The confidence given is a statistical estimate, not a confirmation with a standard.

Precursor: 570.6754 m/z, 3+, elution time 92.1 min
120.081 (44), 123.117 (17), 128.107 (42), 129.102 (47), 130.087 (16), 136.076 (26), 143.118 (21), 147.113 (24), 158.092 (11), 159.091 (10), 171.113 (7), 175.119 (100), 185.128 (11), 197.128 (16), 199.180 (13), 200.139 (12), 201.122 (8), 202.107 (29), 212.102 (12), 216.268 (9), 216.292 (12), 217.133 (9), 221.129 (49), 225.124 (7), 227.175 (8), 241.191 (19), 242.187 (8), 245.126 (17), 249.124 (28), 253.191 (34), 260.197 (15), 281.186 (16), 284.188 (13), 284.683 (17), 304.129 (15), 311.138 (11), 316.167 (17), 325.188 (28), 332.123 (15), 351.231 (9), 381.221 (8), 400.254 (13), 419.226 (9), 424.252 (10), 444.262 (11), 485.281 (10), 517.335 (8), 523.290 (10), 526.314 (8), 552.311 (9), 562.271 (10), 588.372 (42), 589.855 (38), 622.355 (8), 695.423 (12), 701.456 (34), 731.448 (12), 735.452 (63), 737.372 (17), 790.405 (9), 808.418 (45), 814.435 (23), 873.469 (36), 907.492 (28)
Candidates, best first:
* TFLGIPFAKPPVGPLR | 0.60
Observed mass: 1709.004 Da
Peaks accounted for: 175.119 -> y1, 735.452 -> y7, 589.855 -> y11^2+, 731.448 -> y14^2+, 249.124 -> b2, 419.226 -> b4, 158.092 -> y1-NH3, 221.129 -> a2, 316.167 -> internal-PFA, 444.262 -> internal-PFAK, 120.081 -> Imm-F

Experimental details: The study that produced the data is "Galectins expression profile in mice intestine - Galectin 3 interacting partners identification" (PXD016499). Taxon: Mus musculus. Experimental condition: strain: C57BL/6; material: jejunum enterocytes. Proteins were subjected to digestion with trypsin. Fragmentation type: HCD.